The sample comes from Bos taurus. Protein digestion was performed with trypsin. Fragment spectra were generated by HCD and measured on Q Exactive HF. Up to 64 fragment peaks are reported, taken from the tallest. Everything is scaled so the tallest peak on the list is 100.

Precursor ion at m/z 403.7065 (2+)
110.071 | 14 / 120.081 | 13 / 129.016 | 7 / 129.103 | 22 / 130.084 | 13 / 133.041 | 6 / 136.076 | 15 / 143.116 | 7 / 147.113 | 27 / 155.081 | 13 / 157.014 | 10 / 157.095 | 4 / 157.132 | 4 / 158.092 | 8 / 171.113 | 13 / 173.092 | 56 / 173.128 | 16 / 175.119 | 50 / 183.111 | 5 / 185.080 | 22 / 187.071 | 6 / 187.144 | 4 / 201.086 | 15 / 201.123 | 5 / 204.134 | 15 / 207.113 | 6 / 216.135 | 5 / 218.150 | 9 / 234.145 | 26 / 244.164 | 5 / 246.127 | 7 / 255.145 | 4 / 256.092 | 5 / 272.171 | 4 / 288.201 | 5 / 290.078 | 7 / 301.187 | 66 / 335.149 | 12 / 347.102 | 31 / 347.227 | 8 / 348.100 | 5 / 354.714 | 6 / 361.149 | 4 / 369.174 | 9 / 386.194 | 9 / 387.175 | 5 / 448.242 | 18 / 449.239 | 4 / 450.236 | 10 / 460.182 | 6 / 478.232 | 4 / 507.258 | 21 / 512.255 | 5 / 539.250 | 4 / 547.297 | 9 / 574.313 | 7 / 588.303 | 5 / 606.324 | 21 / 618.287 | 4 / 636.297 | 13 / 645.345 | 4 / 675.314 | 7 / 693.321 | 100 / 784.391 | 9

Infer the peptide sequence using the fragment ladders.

From precursor m/z 403.7065 and charge 2+, the neutral mass comes to 805.398 Da.

y-ion series, C-terminus onward, starting at 19.018 (water plus a proton):
y1 147.113: +128.095 = K
y2 234.145: +87.032 = S
y3 347.227: +113.082 = L/I
y4 507.258: +160.031 = C(+57.02)
y5 636.297: +129.039 = E
y6 693.321: +57.024 = G
Subtract the last y ion from the whole peptide (MH+): 113.08 = L/I

b series read N-terminus first; origin at a proton (1.007):
b2 171.113: +170.106 = possibly A + V, or G + L/I (order not shown)
b4 460.182: +289.069 = possibly C(+57.02) + E (order not shown)
Step from the final b ion to the whole peptide (MH+ - H2O): 328.21 = an open gap

The spectrum is assigned to LGEC[Carbamidomethyl]ISK, calculated mass 805.400 Da. The steps do not tell L from I, so the letters chosen there are not shown by the ladders.

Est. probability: 99%
Peak identities: 693.321 = y6 | 347.102 = internal GEC[Carbamidomethyl] | 147.113 = y1 | 234.145 = y2 | 129.103 = y1-18 | 507.258 = y4 | 636.297 = y5 | 171.113 = b2 | 130.084 = y1-17 | 347.227 = y3 | 675.314 = y6-18 | 143.116 = a2 | 460.182 = b4 | 133.041 = immonium C(cam) | 216.135 = y2-18 | 618.287 = y5-18